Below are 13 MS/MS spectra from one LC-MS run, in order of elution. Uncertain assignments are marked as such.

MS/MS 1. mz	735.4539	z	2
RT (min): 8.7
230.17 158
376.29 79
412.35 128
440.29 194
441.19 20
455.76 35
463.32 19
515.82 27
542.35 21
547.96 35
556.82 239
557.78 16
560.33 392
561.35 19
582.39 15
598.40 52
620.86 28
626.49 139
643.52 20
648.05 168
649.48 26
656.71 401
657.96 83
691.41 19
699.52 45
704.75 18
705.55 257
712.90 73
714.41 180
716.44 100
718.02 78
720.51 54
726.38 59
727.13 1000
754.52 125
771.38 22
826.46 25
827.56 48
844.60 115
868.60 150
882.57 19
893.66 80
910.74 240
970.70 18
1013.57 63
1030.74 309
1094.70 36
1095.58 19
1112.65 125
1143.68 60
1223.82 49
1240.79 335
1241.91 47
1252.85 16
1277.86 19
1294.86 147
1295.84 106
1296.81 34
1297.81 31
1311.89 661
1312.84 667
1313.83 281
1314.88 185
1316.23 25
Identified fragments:
  376.29 y(1)
  412.35 a(2)
  440.29 b(2)
  441.19 b(2) 13C
  463.32 y(2)
  515.82 y(6)^2+
  542.35 y(3)-18
  547.96 b(7)^2+
  560.33 y(3)
  561.35 y(3) 13C
  598.40 a(3)
  626.49 b(3)
  699.52 y(4)-17
  716.44 y(4)
  754.52 b(4)
  826.46 y(5)-18
  827.56 y(5)-17
  844.60 y(5)
  893.66 b(5)-17
  910.74 b(5)
  1013.57 y(6)-17
  1030.74 y(6)
  1094.70 b(7)
  1095.58 b(7) 13C
  1143.68 y(7)
Proposed sequence: (+229.16)-PIWQRPSK(+229.16)
Confidence: 0.99
Monoisotopic mass: 1468.8920 Da
Explained intensity: 29%
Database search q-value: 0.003
Precursor neutral mass: 1468.893 Da

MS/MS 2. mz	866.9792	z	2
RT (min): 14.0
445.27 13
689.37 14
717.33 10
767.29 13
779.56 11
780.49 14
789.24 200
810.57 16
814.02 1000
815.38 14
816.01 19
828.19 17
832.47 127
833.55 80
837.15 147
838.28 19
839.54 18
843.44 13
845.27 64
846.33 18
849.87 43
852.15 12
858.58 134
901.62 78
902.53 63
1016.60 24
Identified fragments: none
Proposed sequence: none found
Precursor neutral mass: 1731.944 Da

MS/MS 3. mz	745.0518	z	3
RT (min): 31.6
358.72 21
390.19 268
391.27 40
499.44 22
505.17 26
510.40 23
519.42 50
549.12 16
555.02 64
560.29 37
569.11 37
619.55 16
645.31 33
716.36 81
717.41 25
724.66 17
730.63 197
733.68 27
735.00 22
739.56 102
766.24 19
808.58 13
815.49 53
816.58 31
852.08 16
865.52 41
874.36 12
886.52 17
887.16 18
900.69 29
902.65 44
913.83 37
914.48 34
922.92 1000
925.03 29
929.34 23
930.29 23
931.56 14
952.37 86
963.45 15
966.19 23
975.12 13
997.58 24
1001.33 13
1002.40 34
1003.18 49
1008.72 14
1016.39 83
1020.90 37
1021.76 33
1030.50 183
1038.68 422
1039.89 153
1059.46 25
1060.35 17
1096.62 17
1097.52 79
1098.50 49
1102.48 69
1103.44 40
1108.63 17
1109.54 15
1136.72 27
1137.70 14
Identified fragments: none
Proposed sequence: no confident match
Precursor neutral mass: 2232.134 Da

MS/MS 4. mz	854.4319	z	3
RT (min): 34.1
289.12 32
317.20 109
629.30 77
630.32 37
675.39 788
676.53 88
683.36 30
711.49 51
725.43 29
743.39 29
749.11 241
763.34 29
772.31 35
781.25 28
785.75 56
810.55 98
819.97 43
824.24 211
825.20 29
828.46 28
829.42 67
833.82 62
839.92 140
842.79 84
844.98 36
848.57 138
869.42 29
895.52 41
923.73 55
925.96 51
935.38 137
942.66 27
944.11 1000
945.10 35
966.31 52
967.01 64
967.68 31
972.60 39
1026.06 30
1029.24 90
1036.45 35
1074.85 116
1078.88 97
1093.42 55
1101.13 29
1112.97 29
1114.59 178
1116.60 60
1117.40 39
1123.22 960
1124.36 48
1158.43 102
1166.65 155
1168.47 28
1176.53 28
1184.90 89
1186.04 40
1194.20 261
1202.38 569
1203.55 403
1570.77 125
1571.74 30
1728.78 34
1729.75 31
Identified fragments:
  289.12 a(1)
  317.20 b(1)
  675.39 y(6)
  676.53 y(6) 13C
  711.49 b(5)
  763.34 y(15)^2+
  819.97 y(16)^2+
  824.24 b(6)
  825.20 b(6) 13C
  848.57 p-18^3+
  923.73 b(7)
  925.96 y(18)^2+
  935.38 b(17)-18^2+ or b(17)-17^2+
  944.11 b(17)^2+
  972.60 b(18)^2+
  1026.06 y(20)^2+
  1029.24 b(19)^2+
  1074.85 y(21)^2+
  1078.88 b(20)^2+
  1123.22 y(22)^2+
  1158.43 b(21)^2+
  1184.90 b(22)-18^2+
  1194.20 b(22)^2+
Proposed sequence: (+229.16)-SPPTVLVIC(+57.02)GPGNNGGDGLVC(+57.02)AR plus a sodium ion in place of a proton (+21.982 Da), site not determined
Confidence: 0.90
Precursor neutral mass: 2560.274 Da

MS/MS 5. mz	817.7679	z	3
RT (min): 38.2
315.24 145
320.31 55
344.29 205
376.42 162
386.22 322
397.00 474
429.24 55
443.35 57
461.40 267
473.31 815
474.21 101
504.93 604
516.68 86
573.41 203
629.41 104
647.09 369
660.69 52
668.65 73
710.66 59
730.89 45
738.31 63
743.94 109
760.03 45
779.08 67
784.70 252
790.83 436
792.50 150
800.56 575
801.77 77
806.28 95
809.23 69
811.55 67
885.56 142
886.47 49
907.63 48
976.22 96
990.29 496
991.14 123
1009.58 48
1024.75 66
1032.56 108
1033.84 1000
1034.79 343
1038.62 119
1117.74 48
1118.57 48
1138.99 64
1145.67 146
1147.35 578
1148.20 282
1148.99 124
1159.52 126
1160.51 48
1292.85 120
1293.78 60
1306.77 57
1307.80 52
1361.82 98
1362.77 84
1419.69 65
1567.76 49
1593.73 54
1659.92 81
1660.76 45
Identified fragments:
  315.24 y(3)^2+
  376.42 y(1)
  386.22 b(1)
  397.00 y(4)^2+
  443.35 b(6)^2+
  461.40 y(5)^2+
  473.31 y(2)
  474.21 y(2) 13C
  504.93 y(6)^2+
  516.68 b(7)^2+
  573.41 b(8)^2+
  629.41 y(3)
  647.09 b(9)^2+
  710.66 y(9)^2+
  738.31 b(5)
  792.50 y(4)
  885.56 b(6)
  886.47 b(6) 13C
  976.22 y(14)-18^2+
  990.29 b(14)^2+
  1024.75 y(15)-18^2+
  1032.56 b(7)
  1033.84 y(15)^2+
  1038.62 b(15)^2+
  1145.67 b(8)
  1159.52 y(7)
  1160.51 y(7) 13C
  1292.85 b(9)
  1293.78 b(9) 13C
  1306.77 y(8)
  1307.80 y(8) 13C
  1419.69 y(9)
  1659.92 b(12)
  1660.76 b(12) 13C
Proposed sequence: (+229.16)-RPPSAFFLFC(+47.98)SEYRPK(+229.16)
Confidence: 0.90
Monoisotopic mass: 2450.2822 Da
Explained intensity: 62%
Precursor neutral mass: 2450.282 Da

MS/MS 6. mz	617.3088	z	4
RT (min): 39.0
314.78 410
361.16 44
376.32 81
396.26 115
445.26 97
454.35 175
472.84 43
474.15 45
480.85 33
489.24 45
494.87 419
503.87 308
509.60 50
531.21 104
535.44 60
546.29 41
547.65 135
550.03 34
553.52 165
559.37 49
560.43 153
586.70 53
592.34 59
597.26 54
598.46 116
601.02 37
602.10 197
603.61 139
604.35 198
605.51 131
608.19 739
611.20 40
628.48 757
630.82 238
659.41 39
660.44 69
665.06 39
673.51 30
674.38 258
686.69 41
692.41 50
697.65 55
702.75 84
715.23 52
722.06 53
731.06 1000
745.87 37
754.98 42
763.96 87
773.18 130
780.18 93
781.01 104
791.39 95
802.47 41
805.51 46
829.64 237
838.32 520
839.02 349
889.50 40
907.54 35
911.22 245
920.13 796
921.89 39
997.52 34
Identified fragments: none
Proposed sequence: no confident match
Precursor neutral mass: 2465.206 Da

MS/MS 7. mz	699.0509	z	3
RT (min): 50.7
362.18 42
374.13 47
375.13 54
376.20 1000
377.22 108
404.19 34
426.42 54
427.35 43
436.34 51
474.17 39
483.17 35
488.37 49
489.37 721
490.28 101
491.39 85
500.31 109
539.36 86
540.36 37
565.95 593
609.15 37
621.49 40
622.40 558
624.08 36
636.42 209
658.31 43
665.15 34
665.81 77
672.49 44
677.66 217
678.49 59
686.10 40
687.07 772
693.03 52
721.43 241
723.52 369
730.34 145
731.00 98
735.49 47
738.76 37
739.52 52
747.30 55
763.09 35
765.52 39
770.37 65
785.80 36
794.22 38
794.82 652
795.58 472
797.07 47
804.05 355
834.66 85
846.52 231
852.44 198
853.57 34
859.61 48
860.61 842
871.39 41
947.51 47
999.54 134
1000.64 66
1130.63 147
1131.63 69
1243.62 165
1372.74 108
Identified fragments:
  362.18 y(4)^2+
  376.20 y(1)
  377.22 y(1) 13C
  426.42 b(2)
  489.37 y(2)
  490.28 y(2) 13C
  500.31 b(7)^2+
  539.36 b(3)
  540.36 b(3) 13C
  565.95 b(8)^2+
  622.40 b(9)^2+
  636.42 y(3)
  687.07 b(10)^2+
  721.43 b(11)-18^2+
  723.52 y(4)
  730.34 b(11)^2+
  794.82 b(12)-18^2+
  804.05 b(12)^2+
  852.44 y(5)
  860.61 b(13)^2+
  871.39 b(6)
  947.51 y(6)-18
  999.54 b(7)
  1000.64 b(7) 13C
  1130.63 b(8)
  1131.63 b(8) 13C
  1243.62 b(9)
  1372.74 b(10)
Proposed sequence: (+229.16)-PVIC(+57.02)ATQMLESM(+15.99)IK(+229.16)
Confidence: 0.99
Monoisotopic mass: 2094.1293 Da
Explained intensity: 76%
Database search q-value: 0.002
Precursor neutral mass: 2094.131 Da

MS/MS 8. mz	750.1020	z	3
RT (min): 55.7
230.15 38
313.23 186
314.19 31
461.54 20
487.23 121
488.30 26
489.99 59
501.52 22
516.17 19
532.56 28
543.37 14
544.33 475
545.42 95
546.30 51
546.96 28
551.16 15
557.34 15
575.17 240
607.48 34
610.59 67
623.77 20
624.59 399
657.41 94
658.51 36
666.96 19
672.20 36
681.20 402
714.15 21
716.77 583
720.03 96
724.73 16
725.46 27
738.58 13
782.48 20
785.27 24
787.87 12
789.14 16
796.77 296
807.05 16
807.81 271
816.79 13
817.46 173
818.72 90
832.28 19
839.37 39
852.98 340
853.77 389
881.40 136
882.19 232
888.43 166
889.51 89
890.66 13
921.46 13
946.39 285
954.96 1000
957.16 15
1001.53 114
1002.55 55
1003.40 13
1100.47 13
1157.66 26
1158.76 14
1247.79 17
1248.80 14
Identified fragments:
  487.23 y(2)
  488.30 y(2) 13C
  489.99 b(8)^2+
  501.52 y(7)^2+
  544.33 y(3)
  545.42 y(3) 13C
  575.17 b(10)^2+
  624.59 b(11)^2+
  657.41 y(4)
  658.51 y(4) 13C
  681.20 b(12)^2+
  716.77 b(13)^2+
  720.03 y(12)-18^2+
  796.77 b(14)^2+
  817.46 y(5)
  852.98 b(15)^2+
  881.40 b(16)^2+
  888.43 y(6)
  889.51 y(6) 13C
  1001.53 y(7)
  1002.55 y(7) 13C
  1157.66 y(9)
  1158.76 y(9) 13C
Proposed sequence: (+229.16)-VAHALAEGLGVIAC(+57.02)IGE(-18.01)K(+229.16)
Confidence: 0.90
Monoisotopic mass: 2247.2815 Da
Explained intensity: 56%
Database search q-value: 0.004
Precursor neutral mass: 2247.284 Da

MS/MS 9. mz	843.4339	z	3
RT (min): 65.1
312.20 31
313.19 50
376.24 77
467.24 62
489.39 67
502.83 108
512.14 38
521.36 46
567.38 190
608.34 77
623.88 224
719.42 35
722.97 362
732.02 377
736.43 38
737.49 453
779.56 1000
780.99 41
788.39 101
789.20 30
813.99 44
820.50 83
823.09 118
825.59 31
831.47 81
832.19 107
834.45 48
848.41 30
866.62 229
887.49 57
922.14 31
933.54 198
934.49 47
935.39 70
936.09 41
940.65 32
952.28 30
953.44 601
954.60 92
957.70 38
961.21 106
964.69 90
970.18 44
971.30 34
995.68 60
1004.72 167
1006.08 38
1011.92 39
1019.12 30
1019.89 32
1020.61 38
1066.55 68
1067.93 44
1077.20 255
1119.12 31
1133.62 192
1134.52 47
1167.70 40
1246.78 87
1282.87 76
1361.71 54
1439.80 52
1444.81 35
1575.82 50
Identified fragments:
  376.24 y(1)
  502.83 b(8)^2+
  521.36 y(2)-18
  567.38 b(9)^2+
  608.34 y(3)
  623.88 b(10)^2+
  719.42 y(4)-18
  722.97 b(12)-18^2+
  732.02 b(12)^2+
  737.49 y(4)
  779.56 b(13)-18^2+
  788.39 b(13)^2+
  820.50 b(6)
  823.09 b(14)-18^2+
  832.19 b(14)^2+
  866.62 y(5)
  887.49 b(15)-18^2+
  933.54 b(7)
  934.49 b(7) 13C
  953.44 y(6)
  954.60 y(6) 13C
  961.21 b(16)^2+
  995.68 b(17)^2+
  1004.72 b(8)
  1066.55 y(7)
  1077.20 b(18)^2+
  1133.62 b(9)
  1134.52 b(9) 13C
  1167.70 y(8)
  1246.78 b(10)
  1282.87 y(9)
  1361.71 b(11)
  1444.81 b(12)-18
  1575.82 b(13)
Proposed sequence: (+229.16)-AAFDDAIAELDTLSEES(-18.01)YK(+229.16)
Confidence: 0.75
Lower-ranked matches: (+229.16)-AAFDDAIAELDTLSEE(-18.01)SYK(+229.16) (0.05); something unlisted (0.20)
Positional isomers that this scan does not fully resolve.
Precursor neutral mass: 2527.280 Da

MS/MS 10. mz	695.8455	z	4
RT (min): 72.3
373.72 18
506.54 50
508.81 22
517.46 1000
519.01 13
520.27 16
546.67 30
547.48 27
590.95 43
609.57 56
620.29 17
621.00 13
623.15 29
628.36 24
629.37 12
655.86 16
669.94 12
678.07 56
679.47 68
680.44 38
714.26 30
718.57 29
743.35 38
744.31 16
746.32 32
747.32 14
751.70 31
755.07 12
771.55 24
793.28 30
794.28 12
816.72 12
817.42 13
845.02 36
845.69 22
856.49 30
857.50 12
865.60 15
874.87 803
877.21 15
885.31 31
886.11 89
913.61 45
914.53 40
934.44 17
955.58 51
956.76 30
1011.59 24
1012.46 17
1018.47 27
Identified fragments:
  628.36 b(4)
  629.37 b(4) 13C
  743.35 b(5)
  744.31 b(5) 13C
  746.32 y(6)
  747.32 y(6) 13C
  771.55 y(13)^2+
  845.02 y(14)^2+
  856.49 b(6)
  857.50 b(6) 13C
  913.61 y(15)^2+
  955.58 b(7)
  956.76 b(7) 13C
  1011.59 y(9)
  1012.46 y(9) 13C
Proposed sequence: (+229.16)-LGIDDLVHFDFMDPPAPETLMR with a sodium ion in place of a proton (+21.982 Da) (unlocalised)
Confidence: 0.90
Precursor neutral mass: 2779.353 Da

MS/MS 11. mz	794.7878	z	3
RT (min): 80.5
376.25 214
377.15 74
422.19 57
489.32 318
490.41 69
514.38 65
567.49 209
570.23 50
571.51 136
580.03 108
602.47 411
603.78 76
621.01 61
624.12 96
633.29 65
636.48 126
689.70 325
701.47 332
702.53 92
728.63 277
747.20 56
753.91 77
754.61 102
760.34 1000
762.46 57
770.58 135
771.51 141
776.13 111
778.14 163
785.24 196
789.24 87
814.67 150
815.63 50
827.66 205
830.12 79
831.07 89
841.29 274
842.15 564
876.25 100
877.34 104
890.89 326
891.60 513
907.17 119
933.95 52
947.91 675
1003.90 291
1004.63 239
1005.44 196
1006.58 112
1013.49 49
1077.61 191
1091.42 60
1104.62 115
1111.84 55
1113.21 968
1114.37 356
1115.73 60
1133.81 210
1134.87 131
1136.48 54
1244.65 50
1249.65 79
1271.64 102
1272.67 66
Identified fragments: none
Proposed sequence: unknown
Precursor neutral mass: 2381.342 Da

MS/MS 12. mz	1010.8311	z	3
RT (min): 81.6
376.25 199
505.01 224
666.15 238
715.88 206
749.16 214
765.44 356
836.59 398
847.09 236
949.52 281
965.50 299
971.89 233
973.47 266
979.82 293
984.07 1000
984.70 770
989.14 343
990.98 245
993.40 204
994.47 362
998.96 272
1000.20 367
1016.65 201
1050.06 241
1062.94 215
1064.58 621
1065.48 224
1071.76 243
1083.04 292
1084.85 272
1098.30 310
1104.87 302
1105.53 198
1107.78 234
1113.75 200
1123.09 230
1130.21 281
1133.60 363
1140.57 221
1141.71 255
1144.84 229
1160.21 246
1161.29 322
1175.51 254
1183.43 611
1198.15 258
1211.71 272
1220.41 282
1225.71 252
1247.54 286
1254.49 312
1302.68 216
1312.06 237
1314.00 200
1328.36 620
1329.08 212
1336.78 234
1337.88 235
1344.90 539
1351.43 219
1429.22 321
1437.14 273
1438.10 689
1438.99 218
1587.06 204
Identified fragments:
  376.25 y(1)
  765.44 b(4)
  836.59 b(5)
  949.52 b(6)
  984.07 y(16)^2+
  1064.58 b(7)
  1098.30 y(18)^2+
  1133.60 y(19)^2+
  1183.43 y(20)^2+
  1211.71 b(8)
  1302.68 y(11)
  1328.36 b(22)^2+
  1344.90 y(22)^2+
Proposed sequence: (+229.16)-LC(+57.02)YVALDFEQEMATAASSSSLEK(+229.16) and a sodium ion in place of a proton (+21.982 Da), position not fixed by the fragments
Confidence: 0.40
Lower-ranked matches: something unlisted (0.60)
Precursor neutral mass: 3029.471 Da

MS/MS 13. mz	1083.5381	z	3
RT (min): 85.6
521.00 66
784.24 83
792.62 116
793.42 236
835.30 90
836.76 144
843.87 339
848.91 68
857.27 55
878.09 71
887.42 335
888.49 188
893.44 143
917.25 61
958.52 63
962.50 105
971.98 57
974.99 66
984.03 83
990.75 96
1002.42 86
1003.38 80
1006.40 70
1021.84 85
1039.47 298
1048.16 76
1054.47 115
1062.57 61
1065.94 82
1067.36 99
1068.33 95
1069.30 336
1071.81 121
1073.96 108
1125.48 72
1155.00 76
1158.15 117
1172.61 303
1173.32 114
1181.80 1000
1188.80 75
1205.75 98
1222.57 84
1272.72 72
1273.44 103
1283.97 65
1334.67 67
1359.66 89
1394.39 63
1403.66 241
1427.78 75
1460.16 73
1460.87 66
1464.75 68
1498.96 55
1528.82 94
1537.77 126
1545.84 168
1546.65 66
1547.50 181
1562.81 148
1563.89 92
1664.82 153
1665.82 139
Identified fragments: none
Proposed sequence: no reliable match
Precursor neutral mass: 3247.592 Da

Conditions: The biological source of the sample is Homo sapiens. Experimental condition: material: cell line lysate. For digestion, trypsin was used. Precursors were fragmented using CID; instrument: Orbitrap Fusion. Fragments were measured at unit resolution, so match them within 0.5 m/z.